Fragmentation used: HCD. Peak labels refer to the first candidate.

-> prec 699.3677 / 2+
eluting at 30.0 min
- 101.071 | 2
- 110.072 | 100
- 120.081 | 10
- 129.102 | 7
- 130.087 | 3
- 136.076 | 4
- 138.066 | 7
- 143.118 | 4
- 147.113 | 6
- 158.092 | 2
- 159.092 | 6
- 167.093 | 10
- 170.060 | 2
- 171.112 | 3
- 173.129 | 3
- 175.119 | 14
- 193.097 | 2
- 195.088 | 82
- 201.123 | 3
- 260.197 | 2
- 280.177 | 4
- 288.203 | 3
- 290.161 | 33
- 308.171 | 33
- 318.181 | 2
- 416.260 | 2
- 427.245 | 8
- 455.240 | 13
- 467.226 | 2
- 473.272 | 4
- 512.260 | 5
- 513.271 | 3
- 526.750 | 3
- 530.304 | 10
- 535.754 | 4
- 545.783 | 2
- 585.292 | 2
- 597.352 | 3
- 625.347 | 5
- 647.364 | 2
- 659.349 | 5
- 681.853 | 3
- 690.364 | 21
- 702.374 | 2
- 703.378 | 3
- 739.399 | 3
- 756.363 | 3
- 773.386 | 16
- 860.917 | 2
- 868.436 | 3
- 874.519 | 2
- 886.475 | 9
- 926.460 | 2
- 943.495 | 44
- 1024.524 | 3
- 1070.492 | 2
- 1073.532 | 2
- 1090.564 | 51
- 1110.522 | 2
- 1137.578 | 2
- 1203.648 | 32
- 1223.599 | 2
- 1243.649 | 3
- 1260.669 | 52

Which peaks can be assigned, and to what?
175.119 (y1 +R), 288.203 (y2 +L), 416.260 (y3 +Q), 530.304 (y4 +N), 659.349 (y5 +E), 773.386 (y6 +N), 886.475 (y7 +L), 943.495 (y8 +G), 1090.564 (y9 +F), 545.783 (y9^2+), 1203.648 (y10 +L), 1260.669 (y11 +G), 195.088 (b2 +HG), 308.171 (b3 +L), 455.240 (b4 +F), 512.260 (b5 +G), 625.347 (b6 +L), 868.436 (b8 +NE), 1110.522 (b10 +NQ), 158.092 (y1-17), 513.271 (y4-17), 756.363 (y6-17), 926.460 (y8-17), 1073.532 (y9-17), 1243.649 (y11-17), 290.161 (b3-18), 167.093 (a2), 280.177 (a3), 427.245 (a4), 597.352 (a6), 690.364 (prec-18^2+), 143.118 (GL-28 internal), 171.112 (GL internal), 318.181 (GLF internal), 101.071 (imm Q), 110.072 (imm H), 120.081 (imm F)

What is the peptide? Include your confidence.
#1 HGLFGLNENQLR (prob. 99%)

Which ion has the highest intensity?
m/z 110.072 is due to imm H, that is, the immonium ion of histidine.